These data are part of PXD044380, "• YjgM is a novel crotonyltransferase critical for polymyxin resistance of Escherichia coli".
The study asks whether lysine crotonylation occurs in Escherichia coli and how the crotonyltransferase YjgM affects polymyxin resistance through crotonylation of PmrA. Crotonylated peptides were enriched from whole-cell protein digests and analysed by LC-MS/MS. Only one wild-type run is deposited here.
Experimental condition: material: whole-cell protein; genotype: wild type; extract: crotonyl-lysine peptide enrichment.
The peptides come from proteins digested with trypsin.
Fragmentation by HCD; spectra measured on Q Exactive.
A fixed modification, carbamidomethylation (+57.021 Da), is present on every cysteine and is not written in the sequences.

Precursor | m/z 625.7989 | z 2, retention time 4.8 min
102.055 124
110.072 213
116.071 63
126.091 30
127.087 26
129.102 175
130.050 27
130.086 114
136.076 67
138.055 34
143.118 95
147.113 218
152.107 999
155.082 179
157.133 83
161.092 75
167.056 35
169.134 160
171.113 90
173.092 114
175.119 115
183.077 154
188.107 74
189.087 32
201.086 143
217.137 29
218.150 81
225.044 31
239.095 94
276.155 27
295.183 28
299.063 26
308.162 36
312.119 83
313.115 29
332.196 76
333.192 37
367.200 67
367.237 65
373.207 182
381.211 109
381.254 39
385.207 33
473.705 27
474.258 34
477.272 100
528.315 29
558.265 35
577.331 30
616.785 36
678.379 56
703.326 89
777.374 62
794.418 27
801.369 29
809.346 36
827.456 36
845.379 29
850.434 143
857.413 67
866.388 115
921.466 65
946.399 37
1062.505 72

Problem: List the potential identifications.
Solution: STK[Crotonyl]YNDTPEK, probable, 90%

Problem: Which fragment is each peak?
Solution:
| m/z | ion |
|---|---|
| 147.113 | y(1) |
| 373.207 | y(3) |
| 129.102 | y(1)-H2O |
| 102.055 | immonium E |
| 866.388 | y(7) |
| 130.086 | y(1)-NH3 |
| 703.326 | y(6) |
| 161.092 | a(2) |
| 1062.505 | y(8) |
| 136.076 | immonium Y |
| 367.200 | b(3)-H2O |
| 474.258 | y(4) |
| 385.207 | b(3) |
| 189.087 | b(2) |
| 276.155 | y(2) |

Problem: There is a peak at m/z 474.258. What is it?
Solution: The annotation at m/z 474.258 is y(4), which stands for the last 4 residues (TPEK), charge 1+.

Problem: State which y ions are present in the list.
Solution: y1, y2, y3, y4, y6, y7 and y8.